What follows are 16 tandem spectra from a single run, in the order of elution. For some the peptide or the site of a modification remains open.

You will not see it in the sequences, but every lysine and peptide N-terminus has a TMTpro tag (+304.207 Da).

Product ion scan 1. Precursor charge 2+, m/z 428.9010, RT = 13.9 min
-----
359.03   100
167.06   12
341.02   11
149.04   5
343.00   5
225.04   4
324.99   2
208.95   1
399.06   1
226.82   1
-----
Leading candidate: no peptide assigned

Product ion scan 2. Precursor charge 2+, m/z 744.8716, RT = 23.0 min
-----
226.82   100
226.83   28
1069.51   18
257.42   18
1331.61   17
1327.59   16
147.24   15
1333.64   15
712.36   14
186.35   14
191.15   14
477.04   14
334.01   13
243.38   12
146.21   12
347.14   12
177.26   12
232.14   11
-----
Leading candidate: unassigned

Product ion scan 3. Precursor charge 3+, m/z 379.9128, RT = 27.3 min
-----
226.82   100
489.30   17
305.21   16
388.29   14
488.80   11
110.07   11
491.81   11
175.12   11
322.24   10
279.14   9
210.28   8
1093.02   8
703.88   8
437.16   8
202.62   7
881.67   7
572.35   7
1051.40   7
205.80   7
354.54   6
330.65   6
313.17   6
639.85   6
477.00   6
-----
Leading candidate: unidentified

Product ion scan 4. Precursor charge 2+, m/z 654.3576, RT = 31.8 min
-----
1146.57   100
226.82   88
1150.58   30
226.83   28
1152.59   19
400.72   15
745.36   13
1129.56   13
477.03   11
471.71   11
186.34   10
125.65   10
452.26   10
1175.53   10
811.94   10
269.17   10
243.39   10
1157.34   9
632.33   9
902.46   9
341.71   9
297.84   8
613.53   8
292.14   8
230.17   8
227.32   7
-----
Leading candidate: unknown

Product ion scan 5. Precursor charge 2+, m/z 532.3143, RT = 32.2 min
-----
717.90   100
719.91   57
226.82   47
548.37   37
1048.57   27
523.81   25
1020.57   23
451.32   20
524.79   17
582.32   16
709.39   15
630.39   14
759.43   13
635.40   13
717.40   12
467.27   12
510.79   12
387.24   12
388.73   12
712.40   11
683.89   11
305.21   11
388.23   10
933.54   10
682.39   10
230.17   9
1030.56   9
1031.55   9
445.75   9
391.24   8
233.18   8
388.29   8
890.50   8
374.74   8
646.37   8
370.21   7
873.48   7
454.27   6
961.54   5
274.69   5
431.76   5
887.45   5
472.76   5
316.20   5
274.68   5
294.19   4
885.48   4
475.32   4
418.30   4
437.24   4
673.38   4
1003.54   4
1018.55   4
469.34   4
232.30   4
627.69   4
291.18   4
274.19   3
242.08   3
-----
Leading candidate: no confident match

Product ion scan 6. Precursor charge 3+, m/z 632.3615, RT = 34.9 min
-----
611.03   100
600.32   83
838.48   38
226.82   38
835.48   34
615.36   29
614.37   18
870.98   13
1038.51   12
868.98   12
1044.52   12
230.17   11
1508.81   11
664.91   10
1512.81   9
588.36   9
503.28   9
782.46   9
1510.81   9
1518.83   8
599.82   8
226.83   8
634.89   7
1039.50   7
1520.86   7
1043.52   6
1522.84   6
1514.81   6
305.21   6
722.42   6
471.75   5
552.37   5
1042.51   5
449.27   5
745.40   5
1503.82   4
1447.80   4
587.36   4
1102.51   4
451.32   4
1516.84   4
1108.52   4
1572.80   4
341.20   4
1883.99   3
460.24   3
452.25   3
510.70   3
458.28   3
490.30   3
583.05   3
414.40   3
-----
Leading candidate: M(+15.99)DNKTETK 80%
Annotation: precursor-CH4SO³⁺ at 611.03, y6²⁺ at 664.91, b2-CH4SO at 503.28, y4 at 782.46, whole tag at 305.21, y7²⁺ at 722.42, y2 at 552.37, y1 at 451.32, b1 at 452.25

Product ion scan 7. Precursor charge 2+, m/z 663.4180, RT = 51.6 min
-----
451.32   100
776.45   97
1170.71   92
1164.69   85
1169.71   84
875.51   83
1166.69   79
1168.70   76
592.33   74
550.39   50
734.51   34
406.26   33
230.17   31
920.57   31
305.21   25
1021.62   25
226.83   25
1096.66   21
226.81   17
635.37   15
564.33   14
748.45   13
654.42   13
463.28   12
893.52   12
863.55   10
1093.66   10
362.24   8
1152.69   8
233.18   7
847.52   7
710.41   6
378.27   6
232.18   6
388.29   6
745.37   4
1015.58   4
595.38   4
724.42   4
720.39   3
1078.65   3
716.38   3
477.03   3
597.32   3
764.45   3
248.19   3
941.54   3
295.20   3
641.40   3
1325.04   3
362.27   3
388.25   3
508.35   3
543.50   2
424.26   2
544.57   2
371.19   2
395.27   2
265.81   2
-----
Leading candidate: TGEALVK 55%
Annotation: y1 at 451.32, b5 at 776.45, b6 at 875.51, b3 at 592.33, y2 at 550.39, y4 at 734.51, b1 at 406.26, y6 at 920.57, whole tag at 305.21, a3 at 564.33, a5 at 748.45, precursor-H2O²⁺ at 654.42, b2 at 463.28, y5 at 863.55, a6 at 847.52, a1 at 378.27, int. GEAL at 371.19

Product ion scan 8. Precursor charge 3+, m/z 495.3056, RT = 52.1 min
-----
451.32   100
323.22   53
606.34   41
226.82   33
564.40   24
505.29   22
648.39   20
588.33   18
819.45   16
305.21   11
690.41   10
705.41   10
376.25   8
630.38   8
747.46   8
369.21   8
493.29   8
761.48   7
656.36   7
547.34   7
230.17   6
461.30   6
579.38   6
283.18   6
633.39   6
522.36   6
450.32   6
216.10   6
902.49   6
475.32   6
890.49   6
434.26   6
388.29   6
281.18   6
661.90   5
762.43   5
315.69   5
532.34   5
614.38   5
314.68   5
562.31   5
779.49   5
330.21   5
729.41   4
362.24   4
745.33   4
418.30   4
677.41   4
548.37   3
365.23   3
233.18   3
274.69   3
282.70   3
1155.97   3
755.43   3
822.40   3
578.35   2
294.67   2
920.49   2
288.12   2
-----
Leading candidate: AETVGGTLK 95%
Modifications: only the fixed ones; Calculated mass: 1482.8903 Da; Explained intensity: 48%; From protein: Uncharacterized protein (Bd2903, Q6MJ80)
Annotation: y1 at 451.32, b3 at 606.34, y2 at 564.40, b2 at 505.29, b3-H2O at 588.33, b6 at 819.45, whole tag at 305.21, b4 at 705.41, b1 at 376.25, y5-H2O at 761.48, int. GGT at 216.10, b7-H2O at 902.49, b5 at 762.43, y5 at 779.49, a4 at 677.41, y2²⁺ at 282.70, a3 at 578.35, b7 at 920.49

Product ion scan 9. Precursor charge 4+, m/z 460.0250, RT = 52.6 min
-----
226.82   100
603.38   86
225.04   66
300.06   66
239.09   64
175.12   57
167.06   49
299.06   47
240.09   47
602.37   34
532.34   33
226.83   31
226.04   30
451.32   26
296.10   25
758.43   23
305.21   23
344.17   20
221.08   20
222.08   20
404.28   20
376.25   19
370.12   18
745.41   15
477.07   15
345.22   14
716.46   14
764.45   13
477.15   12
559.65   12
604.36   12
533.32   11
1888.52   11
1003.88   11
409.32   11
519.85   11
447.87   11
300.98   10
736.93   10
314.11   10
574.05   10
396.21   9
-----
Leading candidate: no peptide assigned

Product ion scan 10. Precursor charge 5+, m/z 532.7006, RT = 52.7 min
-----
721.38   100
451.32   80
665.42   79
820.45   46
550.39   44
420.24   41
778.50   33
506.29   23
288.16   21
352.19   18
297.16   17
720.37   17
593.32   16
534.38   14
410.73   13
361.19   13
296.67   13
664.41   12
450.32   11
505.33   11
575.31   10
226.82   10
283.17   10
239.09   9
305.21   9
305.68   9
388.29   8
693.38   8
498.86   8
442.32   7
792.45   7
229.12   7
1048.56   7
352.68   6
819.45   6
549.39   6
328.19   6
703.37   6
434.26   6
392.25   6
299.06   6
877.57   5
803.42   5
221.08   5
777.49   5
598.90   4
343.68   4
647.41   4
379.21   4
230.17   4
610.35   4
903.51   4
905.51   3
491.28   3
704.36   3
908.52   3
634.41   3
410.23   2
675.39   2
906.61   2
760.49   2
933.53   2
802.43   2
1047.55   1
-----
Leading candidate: unknown
A peptide near this m/z would explain some peaks: SNSQVIDVK (3+, m/z 533.32): y1 at 451.32, b2 at 506.29, y2 at 550.39, b3 at 593.32, y3 at 665.42, b4 at 721.38, y4 at 778.50, b5 at 820.45, y5 at 877.57, b6 at 933.53, b7 at 1048.56

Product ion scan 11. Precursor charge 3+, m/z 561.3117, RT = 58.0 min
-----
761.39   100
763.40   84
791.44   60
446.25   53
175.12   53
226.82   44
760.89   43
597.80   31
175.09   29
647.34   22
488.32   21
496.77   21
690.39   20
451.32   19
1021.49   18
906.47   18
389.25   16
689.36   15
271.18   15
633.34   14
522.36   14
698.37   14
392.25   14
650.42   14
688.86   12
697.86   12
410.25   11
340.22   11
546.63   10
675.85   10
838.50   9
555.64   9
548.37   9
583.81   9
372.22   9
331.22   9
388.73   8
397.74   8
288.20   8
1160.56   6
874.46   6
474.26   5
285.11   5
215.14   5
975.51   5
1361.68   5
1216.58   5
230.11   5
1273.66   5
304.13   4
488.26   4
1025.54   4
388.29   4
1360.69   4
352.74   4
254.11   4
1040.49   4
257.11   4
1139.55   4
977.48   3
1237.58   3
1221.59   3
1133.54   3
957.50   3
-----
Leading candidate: unassigned

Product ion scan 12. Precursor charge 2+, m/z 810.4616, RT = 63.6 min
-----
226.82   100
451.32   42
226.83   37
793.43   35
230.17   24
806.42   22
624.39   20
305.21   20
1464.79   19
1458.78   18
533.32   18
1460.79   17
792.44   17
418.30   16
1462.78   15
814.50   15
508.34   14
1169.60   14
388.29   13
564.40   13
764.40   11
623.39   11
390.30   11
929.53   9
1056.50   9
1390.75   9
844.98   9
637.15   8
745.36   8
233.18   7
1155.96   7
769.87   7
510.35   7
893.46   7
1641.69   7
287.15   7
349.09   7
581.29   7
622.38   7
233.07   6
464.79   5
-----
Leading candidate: LDASDSYLK 95%
Modifications: only the fixed ones; Calculated mass: 1618.9063 Da; Explained intensity: 28%; From protein: Uncharacterized protein (Bd3879, Q6MGP5)
Annotation: y1 at 451.32, b5 at 806.42, whole tag at 305.21, b2 at 533.32, b1 at 418.30, y4 at 814.50, b8 at 1169.60, y2 at 564.40, a1 at 390.30, y5 at 929.53, b6 at 893.46

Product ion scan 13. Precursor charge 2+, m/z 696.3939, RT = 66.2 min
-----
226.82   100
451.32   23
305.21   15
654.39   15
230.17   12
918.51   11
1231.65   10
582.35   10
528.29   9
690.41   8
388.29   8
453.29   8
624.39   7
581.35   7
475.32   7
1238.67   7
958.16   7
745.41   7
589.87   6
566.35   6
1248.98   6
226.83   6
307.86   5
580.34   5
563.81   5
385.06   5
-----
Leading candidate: not identified

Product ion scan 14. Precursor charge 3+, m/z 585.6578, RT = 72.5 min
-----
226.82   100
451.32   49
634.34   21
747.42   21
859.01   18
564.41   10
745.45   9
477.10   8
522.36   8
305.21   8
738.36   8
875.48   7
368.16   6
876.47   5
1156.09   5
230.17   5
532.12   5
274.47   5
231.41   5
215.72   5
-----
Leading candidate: unknown

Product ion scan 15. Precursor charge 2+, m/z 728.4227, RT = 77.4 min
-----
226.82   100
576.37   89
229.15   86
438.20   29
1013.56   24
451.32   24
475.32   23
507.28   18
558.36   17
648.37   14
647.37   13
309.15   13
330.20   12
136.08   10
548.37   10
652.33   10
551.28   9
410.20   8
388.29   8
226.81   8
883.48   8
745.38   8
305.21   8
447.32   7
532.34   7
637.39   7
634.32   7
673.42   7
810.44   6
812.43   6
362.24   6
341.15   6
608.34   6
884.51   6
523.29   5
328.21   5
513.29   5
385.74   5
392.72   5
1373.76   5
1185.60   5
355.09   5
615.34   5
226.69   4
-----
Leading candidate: GLTPPNEITPI 98%
Modifications: only the fixed ones; Calculated mass: 1454.8305 Da; Explained intensity: 55%; From protein: Response regulator of hydrogenase 3 activity (Sensor HydH) (hydG, Q6MHV3)
Annotation: b3 at 576.37, y2 at 229.15, int. PPNE at 438.20, b7 at 1013.56, b2 at 475.32, b3-H2O at 558.36, int. PPN at 309.15, y3 at 330.20, a3 at 548.37, int. PPNEIT at 652.33, int. PPNEI at 551.28, int. TPPN at 410.20, whole tag at 305.21, a2 at 447.32, b4 at 673.42, b1 at 362.24, int. PNE at 341.15, b6 at 884.51

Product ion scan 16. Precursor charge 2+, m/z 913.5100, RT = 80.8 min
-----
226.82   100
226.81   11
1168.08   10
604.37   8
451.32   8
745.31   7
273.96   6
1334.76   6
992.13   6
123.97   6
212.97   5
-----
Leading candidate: unknown

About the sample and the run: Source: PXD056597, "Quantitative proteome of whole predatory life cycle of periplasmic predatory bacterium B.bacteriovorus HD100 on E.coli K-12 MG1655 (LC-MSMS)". The analysed material came from Bdellovibrio bacteriovorus HD100. Experimental condition: strain: HD100 and K-12 MG1655; material: cell pellet; genotype: wild type; medium: Ca/HEPES buffer. Digestion protease: trypsin. MS instrument: Orbitrap Fusion Lumos.